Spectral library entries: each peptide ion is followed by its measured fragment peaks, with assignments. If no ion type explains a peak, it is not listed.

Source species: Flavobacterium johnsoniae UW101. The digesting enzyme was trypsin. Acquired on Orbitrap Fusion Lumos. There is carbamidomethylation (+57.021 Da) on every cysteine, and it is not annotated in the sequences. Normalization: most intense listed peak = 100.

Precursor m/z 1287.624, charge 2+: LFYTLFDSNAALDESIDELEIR
158.0910 14 y1-17
175.1178 46 y1
186.0861 15 int. NA
233.1636 49 a2
237.1221 15 int. YT-28
247.1076 14 int. YT-18
261.1582 77 b2
265.1166 36 int. YT
288.2019 50 y2
362.2050 18 int. TLF
376.1834 19 int. LFD
394.1740 34 int. FYT-18
412.1840 23 int. FYT
417.2444 21 y3
507.2578 43 b4-18
525.2690 27 b4
530.3291 32 y4
620.3398 19 b5-18
659.3683 70 y5
774.3925 22 y6
974.5068 37 y8
1085.5364 21 y9-18
1103.5516 100 y9
1218.5756 70 y10
1331.6625 74 y11
1402.6968 69 y12
1473.7393 32 y13
1474.7339 34 y13+i
1674.8082 34 y15
1789.8312 33 y16
1936.8955 22 y17
1937.9016 29 y17+i
How sure: almost certain

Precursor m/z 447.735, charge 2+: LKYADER
112.0860 2 imm R-17
136.0746 3 imm Y
158.0913 2 y1-17
175.1178 19 y1
225.1588 4 b2-17
242.1848 9 b2
245.0753 2 int. DE
287.1329 3 y2-17
292.1641 2 int. KY
304.1601 74 y2
350.1326 3 int. YAD
382.6791 2 y6-17^2
391.1937 11 y6^2
402.1591 3 y3-17
405.2468 4 b3
419.1866 4 y3
478.2271 2 int. KYAD
490.2227 18 y4
635.2719 2 y5-18
636.2598 5 y5-17
653.2852 100 y5
781.3795 9 y6
How sure: almost certain

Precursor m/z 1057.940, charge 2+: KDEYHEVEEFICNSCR
175.1182 17 y1
239.1123 9 int. HE-28
244.1279 9 b2
249.0963 7 int. HE-18
267.1071 29 int. HE
273.1324 8 int. YH-28
275.0797 8 int. CN
301.1287 22 int. YH
355.1587 15 b3-18
362.1117 9 int. CNS
373.1703 17 b3
430.1701 25 int. EYH
508.2374 20 a4
536.2256 16 b4
545.1939 9 int. DEYH
645.2960 39 a5
655.2801 13 b5-18
673.2902 42 b5
696.2522 32 y5
774.3374 15 a6
791.3243 10 y6-18
802.3336 31 b6
809.3283 16 y6
901.3976 15 b7
956.4017 47 y7
1012.4377 9 b8-18
1030.4418 12 b8
1085.4435 45 y8
1197.4647 14 y9-17
1214.4844 77 y9
1313.5527 100 y10
1424.5836 15 y11-18
1425.5828 25 y11-17
1442.5929 70 y11
1443.5952 91 y11+i
1562.6465 10 b12-17
1579.6501 29 b12
1580.6550 48 b12+i
How sure: almost certain

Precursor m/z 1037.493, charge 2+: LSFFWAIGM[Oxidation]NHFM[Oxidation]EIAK
159.0909 55 imm W
200.1387 13 y2-18
201.1223 33 b2
218.1488 28 y2
330.1800 100 b3-18
348.1900 29 b3
382.1745 28 int. SFF
405.1898 30 int. FWA
467.2617 22 a4
481.2201 16 int. FFW
495.2550 13 b4
543.3068 13 y5-64
552.2578 15 int. FFWA
607.3091 14 y5
681.3339 22 b5
690.3797 20 y6-64
697.3347 13 y12^2
752.3733 20 b6
754.3743 21 y6
827.4351 13 y7-64
941.4794 12 y8-64
1005.4901 12 prec-64^2
1145.5332 70 y10-64
1258.6110 25 y11-64
1329.6493 46 y12-64
How sure: almost certain

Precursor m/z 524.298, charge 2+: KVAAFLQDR
101.0700 4 imm Q
101.1064 3 a1
120.0798 4 imm F
175.1178 14 y1
200.1745 3 a2
210.1588 4 b2-18
211.1429 3 b2-17
228.1695 6 b2
242.1485 2 int. LQ
290.1470 2 y2
299.2066 2 b3
401.1763 2 y3-17
418.2025 4 y3
515.7847 3 prec-17^2
531.2859 8 y4
678.3532 17 y5
749.3897 21 y6
803.3996 2 y7-17
820.4265 100 y7
919.4935 41 y8
How sure: almost certain

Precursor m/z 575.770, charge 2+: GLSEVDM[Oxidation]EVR
143.1168 100 a2
171.1119 41 b2
175.1180 35 y1
240.1327 23 b3-18
258.1427 21 b3
274.1871 14 y2
486.2631 19 b5
601.2902 41 b6
665.2878 48 y5
700.3599 36 y6-64
764.3571 53 y6
829.4002 17 y7-64
916.4325 45 y8-64
980.4410 29 y8
How sure: almost certain